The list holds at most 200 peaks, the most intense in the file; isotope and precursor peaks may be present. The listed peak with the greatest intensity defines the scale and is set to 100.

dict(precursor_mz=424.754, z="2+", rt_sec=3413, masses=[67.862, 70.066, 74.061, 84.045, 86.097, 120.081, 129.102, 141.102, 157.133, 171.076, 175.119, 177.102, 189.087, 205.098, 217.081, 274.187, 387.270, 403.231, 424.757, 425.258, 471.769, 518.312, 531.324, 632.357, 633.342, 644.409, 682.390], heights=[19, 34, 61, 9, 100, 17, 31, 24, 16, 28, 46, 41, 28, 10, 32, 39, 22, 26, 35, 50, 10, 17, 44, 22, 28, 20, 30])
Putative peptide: GFIKEVR
Est. probability: 99%
Modifications: none
Molecular formula: C39H65N11O10
Monoisotopic mass: 847.4916 Da
Intensity explained: 46%
Bond coverage: 5 of 6
From protein: S1 motif domain-containing protein (PP_4563, Q88EA3)
Organism: Pseudomonas putida
Precursor neutral mass: 847.493 Da
Marked peaks: 84.045: E-H2O immonium, 86.097: L/I immonium, 120.081: F immonium, 175.119: y_1, 177.102: a_2, 205.098: b_2, 274.187: y_2, 403.231: y_3, 424.757: prec²⁺, 531.324: y_4, 644.409: y_5

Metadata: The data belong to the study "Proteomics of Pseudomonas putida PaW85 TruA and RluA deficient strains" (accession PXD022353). The sample analysed here came from Pseudomonas putida KT2440. Proteins were proteolysed with trypsin. Tandem mass spectra were obtained on LTQ Orbitrap XL.